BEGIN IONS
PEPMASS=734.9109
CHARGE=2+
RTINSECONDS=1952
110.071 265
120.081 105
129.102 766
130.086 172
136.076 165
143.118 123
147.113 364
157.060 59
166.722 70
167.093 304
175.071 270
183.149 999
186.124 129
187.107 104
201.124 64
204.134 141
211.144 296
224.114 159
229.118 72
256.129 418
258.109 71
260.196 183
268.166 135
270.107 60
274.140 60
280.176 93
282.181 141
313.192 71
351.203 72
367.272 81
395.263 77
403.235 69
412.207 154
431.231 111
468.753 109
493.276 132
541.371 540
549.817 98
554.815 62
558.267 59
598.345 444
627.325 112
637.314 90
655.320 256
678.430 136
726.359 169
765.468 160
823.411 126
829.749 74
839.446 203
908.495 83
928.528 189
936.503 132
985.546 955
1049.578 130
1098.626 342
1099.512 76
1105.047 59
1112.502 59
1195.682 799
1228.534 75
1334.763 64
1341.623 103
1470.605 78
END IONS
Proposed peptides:
  SSVPIGYSHPALLK [0.99]
Theoretical neutral mass: 1467.8086 Da; Precursor error: -0.9 ppm; Protein's organism: Homo sapiens; Order not shown by the fragments: P10-L12
Matched peaks:
- y1, 147.113
- y2, 260.196
- y5, 541.371
- y6, 678.430
- y7, 765.468
- y8, 928.528
- y9, 985.546
- y9^2, 493.276
- y10, 1098.626
- y10^2, 549.817
- y11, 1195.682
- y11^2, 598.345
- b2, 175.071
- b3, 274.140
- y1-H2O, 129.102
- y1-NH3, 130.086
- b2-H2O, 157.060
- b3-H2O, 256.129
- internal PI-CO, 183.149
- internal SV, 187.107
- internal PI, 211.144
- internal PIG, 268.166
- internal PAL, 282.181
- internal PALL, 395.263
- internal PIGY, 431.231
- internal PIGYSH, 655.320
- imm(H), 110.071
- imm(Y), 136.076

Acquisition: The sample was prepared from Homo sapiens. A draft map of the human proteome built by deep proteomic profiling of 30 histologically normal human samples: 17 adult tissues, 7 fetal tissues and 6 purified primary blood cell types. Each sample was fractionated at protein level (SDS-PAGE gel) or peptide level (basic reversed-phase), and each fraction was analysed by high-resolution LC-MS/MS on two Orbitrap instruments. Recorded for this sample: clinical group: histologically normal; time: adult; material: liver; extract: SDS-PAGE gel protein fractionation; method: gel fractionation, LTQ Orbitrap Velos; fraction: 18. MS/MS fragmentation: HCD.